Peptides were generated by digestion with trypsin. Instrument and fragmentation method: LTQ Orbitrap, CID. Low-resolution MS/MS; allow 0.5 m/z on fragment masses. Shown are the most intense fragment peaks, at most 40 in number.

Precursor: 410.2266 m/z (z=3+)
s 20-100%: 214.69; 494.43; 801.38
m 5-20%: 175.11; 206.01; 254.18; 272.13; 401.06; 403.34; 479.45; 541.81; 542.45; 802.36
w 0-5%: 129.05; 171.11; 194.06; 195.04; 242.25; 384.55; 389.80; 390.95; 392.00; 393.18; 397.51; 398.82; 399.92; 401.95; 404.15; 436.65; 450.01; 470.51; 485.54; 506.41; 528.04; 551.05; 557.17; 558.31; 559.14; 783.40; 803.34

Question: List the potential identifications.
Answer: IKDTVEDPRR [confident, 99%]

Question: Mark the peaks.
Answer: 175.11 y1, 214.69 y3²⁺, 272.13 y4²⁺, 436.65 y7²⁺, 494.43 y8²⁺, 558.31 y9²⁺, 242.25 b2, 801.38 b7, 450.01 b8²⁺, 528.04 b9²⁺, 783.40 b7-H2O, 802.36 b7 13C

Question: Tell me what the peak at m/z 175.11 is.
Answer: Peak m/z 175.11 -> y1: the last residue (R), charge 1+.

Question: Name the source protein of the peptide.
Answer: dihydrolipoyllysine-residue succinyltransferase (KIW84_020321, A0A9D4Y522, Pisum sativum), residues 444 to 453.